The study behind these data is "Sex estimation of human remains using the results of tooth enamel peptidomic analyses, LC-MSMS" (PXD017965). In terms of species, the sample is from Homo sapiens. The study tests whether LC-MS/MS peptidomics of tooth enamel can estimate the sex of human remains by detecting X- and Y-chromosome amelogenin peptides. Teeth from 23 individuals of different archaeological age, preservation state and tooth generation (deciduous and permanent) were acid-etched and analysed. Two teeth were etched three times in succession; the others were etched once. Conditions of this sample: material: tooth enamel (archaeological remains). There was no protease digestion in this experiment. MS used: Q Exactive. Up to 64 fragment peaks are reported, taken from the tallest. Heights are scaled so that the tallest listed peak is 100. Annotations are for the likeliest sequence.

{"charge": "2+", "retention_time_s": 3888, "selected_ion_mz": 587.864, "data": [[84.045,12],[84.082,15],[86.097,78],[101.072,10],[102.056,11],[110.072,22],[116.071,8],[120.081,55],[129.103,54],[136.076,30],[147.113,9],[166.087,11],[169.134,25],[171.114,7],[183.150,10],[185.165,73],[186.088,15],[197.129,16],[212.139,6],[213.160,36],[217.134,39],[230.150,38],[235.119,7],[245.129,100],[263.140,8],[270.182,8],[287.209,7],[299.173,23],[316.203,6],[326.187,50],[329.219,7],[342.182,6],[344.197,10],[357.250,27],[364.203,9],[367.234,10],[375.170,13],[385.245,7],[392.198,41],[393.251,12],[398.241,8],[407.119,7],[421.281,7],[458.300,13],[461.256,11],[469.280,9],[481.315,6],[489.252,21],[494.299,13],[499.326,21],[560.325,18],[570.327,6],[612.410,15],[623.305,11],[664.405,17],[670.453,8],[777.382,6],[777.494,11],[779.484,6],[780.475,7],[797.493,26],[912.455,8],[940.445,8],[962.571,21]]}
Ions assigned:
86.097  L/I immonium
185.165  a(2)
120.081  F immonium
213.160  b(2)
299.173  internal LGQ
962.571  y(9)
664.405  y(6)
84.082  K-NH3 immonium
494.299  y(4)
84.045  Q-NH3 immonium
393.251  y(3)
166.087  y(1)
777.494  y(7)
101.072  Q immonium
270.182  b(3)
398.241  b(4)
329.219  internal TKV
385.245  internal LGIT
Candidate: VLGQLGITKVF
Confidence: near certain, 99%
Modifications: none
Molecular formula: C56H95N13O14
Share of listed intensity explained: 34%
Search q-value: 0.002
Protein match: Alpha-1-antitrypsin (SERPINA1, P01009)
Position in protein: 326-336
Species: Homo sapiens